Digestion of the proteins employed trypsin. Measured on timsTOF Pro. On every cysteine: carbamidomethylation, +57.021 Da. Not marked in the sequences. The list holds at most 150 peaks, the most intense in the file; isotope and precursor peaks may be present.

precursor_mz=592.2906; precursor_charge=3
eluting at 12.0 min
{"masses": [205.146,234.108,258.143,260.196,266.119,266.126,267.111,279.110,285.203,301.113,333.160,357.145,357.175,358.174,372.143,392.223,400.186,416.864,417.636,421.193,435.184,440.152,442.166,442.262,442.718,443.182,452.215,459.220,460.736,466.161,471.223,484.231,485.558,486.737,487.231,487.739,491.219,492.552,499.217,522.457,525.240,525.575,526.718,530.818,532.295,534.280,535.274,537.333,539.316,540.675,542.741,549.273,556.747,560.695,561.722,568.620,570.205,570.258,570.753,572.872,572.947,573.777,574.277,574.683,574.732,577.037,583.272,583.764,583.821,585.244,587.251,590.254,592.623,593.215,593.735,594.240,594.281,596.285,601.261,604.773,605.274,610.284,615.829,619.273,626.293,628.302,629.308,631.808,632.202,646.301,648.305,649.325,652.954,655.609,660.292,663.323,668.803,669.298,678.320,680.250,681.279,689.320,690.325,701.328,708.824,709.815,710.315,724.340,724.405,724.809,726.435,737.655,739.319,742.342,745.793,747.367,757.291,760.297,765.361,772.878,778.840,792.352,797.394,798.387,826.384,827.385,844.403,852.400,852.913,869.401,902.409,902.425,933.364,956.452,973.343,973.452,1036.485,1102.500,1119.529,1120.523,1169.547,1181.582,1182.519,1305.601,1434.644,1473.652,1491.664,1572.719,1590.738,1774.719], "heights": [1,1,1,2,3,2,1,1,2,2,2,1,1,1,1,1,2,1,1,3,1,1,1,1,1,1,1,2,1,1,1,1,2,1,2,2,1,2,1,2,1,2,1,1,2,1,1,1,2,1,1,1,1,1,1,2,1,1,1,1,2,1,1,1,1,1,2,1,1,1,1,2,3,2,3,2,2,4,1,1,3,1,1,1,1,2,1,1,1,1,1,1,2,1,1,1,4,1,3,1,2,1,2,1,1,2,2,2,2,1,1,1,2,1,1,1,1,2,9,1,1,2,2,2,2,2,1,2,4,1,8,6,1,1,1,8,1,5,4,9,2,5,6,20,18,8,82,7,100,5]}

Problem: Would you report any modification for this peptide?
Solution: No, nothing to report.

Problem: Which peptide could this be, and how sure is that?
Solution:
#1 AIVGENAFAHSSGIHQH: near certain

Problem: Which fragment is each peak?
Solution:
y15: 1590.738
y14: 1491.664
y12: 1305.601
y13: 1434.644
y10: 1120.523
y7: 765.361
y14-H2O: 1473.652
y9: 973.452
y15-H2O: 1572.719
y8: 902.425
y10-H2O: 1102.500
y11++: 596.285
y6: 678.320
y3: 421.193
y9++: 487.231
internal GEN: 301.113
y5-NH3: 574.277
b11++: 549.273
y4: 534.280
y13-H2O++: 708.824
internal SGI: 258.143
y2-NH3: 267.111